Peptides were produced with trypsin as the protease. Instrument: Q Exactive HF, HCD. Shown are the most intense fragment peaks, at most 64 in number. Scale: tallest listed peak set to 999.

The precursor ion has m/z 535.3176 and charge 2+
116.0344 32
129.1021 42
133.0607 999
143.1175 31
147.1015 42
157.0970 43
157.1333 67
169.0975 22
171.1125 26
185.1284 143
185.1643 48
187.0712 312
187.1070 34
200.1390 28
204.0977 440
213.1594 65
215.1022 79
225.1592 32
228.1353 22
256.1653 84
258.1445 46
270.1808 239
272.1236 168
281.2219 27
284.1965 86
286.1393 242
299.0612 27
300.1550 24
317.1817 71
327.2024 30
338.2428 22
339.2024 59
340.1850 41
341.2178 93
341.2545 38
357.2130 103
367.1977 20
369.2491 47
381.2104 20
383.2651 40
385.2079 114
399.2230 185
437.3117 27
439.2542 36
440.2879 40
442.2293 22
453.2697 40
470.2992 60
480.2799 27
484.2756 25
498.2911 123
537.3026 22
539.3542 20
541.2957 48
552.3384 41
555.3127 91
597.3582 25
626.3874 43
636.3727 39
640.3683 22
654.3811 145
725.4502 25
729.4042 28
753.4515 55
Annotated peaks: y1 +N 133.0607 | y2 +A 204.0977 | y3 +I 317.1817 | b2 +VD 215.1022 | b3 +G 272.1236 | b4 +L 385.2079 | b5 +L 498.2911 | b6 +V 597.3582 | b7 +G 654.3811 | b8 +V 753.4515 | y1-NH3 116.0344 | y2-NH3 187.0712 | y3-NH3 300.1550 | y4-NH3 399.2230 | y6-NH3 555.3127 | b4-H2O 367.1977 | b5-H2O 480.2799 | b7-H2O 636.3727 | a2 187.1070 | a4 357.2130 | a5 470.2992 | a7 626.3874 | a8 725.4502 | int VG-CO 129.1021 | int GL-CO 143.1175 | int VG 157.0970 | int IA-CO 157.1333 | int GL 171.1125 | int IA 185.1284 | int LV-CO 185.1643 | int LV 213.1594 | int VGV 256.1653 | int LVG 270.1808 | int GLL 284.1965 | int DGL 286.1393 | int GVIA 341.2178 | int LVGV 369.2491 | int GLLV 383.2651
Putative IDs:
#1 VDGLLVGVIAN, probability 0.99
Modified residues: none
Monoisotopic mass: 1068.6179 Da
Precursor error: +2.6 ppm
Bond coverage: 9 of 10
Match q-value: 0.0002
Termini: one end was not made by the enzyme
Stretches of unproven order: V1-D2